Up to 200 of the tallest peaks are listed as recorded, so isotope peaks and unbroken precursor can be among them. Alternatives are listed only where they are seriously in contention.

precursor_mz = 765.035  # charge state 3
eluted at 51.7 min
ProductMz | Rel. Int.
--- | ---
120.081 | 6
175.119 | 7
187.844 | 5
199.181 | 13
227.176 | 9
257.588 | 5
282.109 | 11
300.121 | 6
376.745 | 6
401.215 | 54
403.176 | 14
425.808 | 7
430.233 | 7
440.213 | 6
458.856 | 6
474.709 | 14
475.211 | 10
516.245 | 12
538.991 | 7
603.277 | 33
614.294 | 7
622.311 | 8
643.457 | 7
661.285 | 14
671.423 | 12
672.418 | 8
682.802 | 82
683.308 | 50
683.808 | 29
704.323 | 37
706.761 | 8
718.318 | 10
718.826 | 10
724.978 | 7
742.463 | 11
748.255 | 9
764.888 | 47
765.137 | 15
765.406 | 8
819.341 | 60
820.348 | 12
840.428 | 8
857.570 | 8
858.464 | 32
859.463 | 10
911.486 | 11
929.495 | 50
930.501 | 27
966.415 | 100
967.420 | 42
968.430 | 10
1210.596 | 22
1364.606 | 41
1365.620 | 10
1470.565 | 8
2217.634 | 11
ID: ILADSSTGLAPDSVFDTSDPER
Confidence: 90%
Intensity explained: 78%
Cleavages seen: 10 of 21
Source protein: Ankyrin repeat and SOCS box protein 10 (ASB10, Q8WXI3)
Location: 73-94
Species: Homo sapiens
Observed mass: 2292.083 Da
Assignments: 120.081 is F immonium; 175.119 is y1; 199.181 is a2; 227.176 is b2; 282.109 is PDS-H2O internal; 300.121 is PDS internal; 401.215 is y3; 474.709 is y8-H2O++; 475.211 is y8-H2O++ iso1; 516.245 is y4; 603.277 is y5; 661.285 is PDSVFD internal; 682.802 is y12++; 683.308 is y12++ iso1; 683.808 is y12++ iso2; 704.323 is y6; 718.318 is y13++; 718.826 is y13++ iso1; 819.341 is y7; 820.348 is y7 iso1; 858.464 is b9; 859.463 is b9 iso1; 911.486 is b10-H2O; 929.495 is b10; 930.501 is b10 iso1; 966.415 is y8; 967.420 is y8 iso1; 968.430 is y8 iso2; 1210.596 is b13-H2O; 1364.606 is y12; 1365.620 is y12 iso1

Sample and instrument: Sample source (organism): Homo sapiens. Proteins were cut into peptides with trypsin. Tandem mass spectra were obtained by HCD.